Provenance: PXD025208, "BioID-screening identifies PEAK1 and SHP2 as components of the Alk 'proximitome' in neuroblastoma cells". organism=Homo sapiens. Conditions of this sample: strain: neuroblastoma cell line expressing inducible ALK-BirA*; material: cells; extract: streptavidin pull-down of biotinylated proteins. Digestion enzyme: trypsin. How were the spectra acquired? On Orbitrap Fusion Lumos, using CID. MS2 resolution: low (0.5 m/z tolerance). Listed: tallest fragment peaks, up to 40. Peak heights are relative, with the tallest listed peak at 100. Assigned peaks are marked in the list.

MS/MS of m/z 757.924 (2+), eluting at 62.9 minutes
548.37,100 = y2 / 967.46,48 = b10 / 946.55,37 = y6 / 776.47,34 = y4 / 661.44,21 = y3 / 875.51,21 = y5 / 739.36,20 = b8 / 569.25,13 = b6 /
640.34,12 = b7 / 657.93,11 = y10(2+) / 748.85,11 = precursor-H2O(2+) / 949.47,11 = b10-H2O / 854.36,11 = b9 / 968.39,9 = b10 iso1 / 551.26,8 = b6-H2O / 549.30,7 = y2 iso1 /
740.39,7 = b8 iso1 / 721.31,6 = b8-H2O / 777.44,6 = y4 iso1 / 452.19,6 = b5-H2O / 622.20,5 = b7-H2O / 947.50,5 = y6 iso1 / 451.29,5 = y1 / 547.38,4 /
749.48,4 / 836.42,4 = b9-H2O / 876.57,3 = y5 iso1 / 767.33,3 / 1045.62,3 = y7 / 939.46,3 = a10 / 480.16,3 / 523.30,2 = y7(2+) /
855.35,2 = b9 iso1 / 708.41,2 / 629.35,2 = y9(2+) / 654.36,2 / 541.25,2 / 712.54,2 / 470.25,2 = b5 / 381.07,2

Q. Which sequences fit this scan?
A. AEGPDVAVDLPK[+304.2071] (confidence 0.99)

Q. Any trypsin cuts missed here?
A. Count: 0.